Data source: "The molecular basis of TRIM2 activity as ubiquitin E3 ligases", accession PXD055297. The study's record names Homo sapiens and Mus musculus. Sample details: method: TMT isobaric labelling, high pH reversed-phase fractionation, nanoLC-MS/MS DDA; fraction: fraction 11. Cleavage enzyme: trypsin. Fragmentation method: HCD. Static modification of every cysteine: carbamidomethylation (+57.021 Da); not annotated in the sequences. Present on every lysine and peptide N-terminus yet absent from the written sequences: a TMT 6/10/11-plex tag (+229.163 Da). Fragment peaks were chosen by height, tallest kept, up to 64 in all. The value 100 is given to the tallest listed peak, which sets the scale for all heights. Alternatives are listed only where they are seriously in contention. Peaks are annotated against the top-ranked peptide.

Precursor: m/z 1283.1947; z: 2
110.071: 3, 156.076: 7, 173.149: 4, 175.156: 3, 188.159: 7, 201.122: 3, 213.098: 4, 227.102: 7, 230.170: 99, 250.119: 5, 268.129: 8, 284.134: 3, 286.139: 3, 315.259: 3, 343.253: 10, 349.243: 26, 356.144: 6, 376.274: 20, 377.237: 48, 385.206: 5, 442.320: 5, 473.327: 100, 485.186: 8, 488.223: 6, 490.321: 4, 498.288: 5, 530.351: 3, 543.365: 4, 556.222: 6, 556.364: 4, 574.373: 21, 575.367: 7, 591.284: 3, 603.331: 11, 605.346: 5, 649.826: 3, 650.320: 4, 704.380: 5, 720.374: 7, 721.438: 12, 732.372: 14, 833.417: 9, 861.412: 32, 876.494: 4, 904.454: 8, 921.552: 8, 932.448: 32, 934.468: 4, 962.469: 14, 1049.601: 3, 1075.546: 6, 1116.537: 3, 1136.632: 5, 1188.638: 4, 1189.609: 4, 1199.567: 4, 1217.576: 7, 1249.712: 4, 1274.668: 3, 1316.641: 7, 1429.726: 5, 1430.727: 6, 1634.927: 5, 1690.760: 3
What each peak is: 376.274: y1 +K, 473.327: y2 +P, 574.373: y3 +T, 721.438: y4 +F, 921.552: y6 +SL, 1049.601: y7 +Q, 1136.632: y8 +S, 1249.712: y9 +L, 377.237: b1 +F, 603.331: b3 +PE, 732.372: b4 +E, 861.412: b5 +E, 932.448: b6 +A, 1116.537: b8 +PS, 1217.576: b9 +T, 1316.641: b10 +V, 1429.726: b11 +L, 556.364: y3-H2O, 1199.567: b9-H2O, 349.243: a1, 704.380: a4, 833.417: a5, 904.454: a6, 1274.668: precursor-NH3++, 201.122: int TV, 227.102: int PE, 268.129: int PST-H2O, 286.139: int PST, 356.144: int PEE, 385.206: int PSTV, 485.186: int PEEE, 498.288: int PSTVL, 556.222: int PEEEA, 230.170: cleaved tag, 1430.727: b11 13C
Proposed peptides:
1. FPEEEAPSTVLSQSLFTPK, 99%
Chemical formula: C112[13C]8H187N23[15N]2O36; Monoisotopic mass: 2564.3780 Da; Explained intensity: 79%; Bonds covered: 15 of 18; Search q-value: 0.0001; Species: Mus musculus; Measured neutral mass: 2564.375 Da; Stretches of unproven order: P2-E3, P7-S8, S14-L15